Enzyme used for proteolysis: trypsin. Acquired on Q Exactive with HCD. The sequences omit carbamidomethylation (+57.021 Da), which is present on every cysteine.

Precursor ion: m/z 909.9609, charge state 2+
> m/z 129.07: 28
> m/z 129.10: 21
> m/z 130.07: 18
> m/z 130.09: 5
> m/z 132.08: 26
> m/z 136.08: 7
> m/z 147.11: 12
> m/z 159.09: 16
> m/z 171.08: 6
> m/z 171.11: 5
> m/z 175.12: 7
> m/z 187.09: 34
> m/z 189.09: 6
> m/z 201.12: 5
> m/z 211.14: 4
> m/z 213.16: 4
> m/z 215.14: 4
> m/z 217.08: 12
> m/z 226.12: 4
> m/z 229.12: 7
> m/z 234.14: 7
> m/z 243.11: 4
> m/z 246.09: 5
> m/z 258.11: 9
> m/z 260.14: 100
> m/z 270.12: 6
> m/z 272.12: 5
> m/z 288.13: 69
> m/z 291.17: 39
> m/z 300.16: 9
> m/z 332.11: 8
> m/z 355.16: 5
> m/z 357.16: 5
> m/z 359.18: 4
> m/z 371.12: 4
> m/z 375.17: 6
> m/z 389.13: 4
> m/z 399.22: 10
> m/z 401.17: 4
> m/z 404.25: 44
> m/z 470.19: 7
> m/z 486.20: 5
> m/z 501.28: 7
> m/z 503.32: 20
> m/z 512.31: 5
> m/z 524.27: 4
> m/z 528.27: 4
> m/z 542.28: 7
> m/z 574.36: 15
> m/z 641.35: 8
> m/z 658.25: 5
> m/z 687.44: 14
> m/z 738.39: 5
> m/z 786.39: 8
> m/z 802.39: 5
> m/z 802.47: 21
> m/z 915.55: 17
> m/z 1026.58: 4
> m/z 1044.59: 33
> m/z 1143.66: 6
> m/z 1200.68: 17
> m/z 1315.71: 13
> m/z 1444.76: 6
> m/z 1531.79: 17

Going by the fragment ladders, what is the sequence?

Precursor neutral mass is 1817.907 Da (m/z 909.9609, charge state 2+).

Start at 19.018 (water plus a proton) and follow the y series from the C-terminus:
y1 147.11: +128.09 = K
y2 234.14: +87.03 = S
y3 291.17: +57.03 = G
y4 404.25: +113.08 = L/I
y5 503.32: +99.07 = V
y6 574.36: +71.04 = A
y7 687.44: +113.08 = L/I
y8 802.47: +115.03 = D
y9 915.55: +113.08 = L/I
y10 1044.59: +129.04 = E
y11 1143.66: +99.07 = V
y12 1200.68: +57.02 = G
y13 1315.71: +115.03 = D
y14 1444.76: +129.05 = E
y15 1531.79: +87.03 = S
Delta mass, final y ion to intact peptide (MH+): 287.12 = a gap that could be M + R, or T + W

The b ions, taken from the N-terminus, build up from a proton (1.007):
b2 288.13: +287.12 = a gap that could be M + R, or T + W
b3 375.17: +87.04 = S

Sequence with mass gaps: (287.12 Da)SEDGVELDLAVLGSK. Each L may be isoleucine.

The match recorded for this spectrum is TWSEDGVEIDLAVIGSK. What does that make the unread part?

- TW: calculated 287.127, observed 287.12
The peptide's calculated mass is 1817.905 Da.

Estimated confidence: 0.99
Annotated peaks:
129.10: y1-H2O
130.09: y1-NH3
147.11: y1
159.09: imm W
171.11: int. AV
189.09: int. SE-CO
201.12: int. VE-CO
213.16: int. VI
217.08: int. SE
229.12: int. VE
234.14: y2
260.14: a2
270.12: b2-H2O
272.12: int. DGV
288.13: b2
291.17: y3
300.16: int. DLA
332.11: int. SED
357.16: b3-H2O
375.17: b3
389.13: int. SEDG
399.22: int. GVEI
401.17: int. EDGV
404.25: y4
486.20: b4-H2O
503.32: y5
574.36: y6
658.25: b6-H2O
687.44: y7
802.47: y8
915.55: y9
1026.58: y10-H2O
1044.59: y10
1143.66: y11
1200.68: y12
1315.71: y13
1444.76: y14
1531.79: y15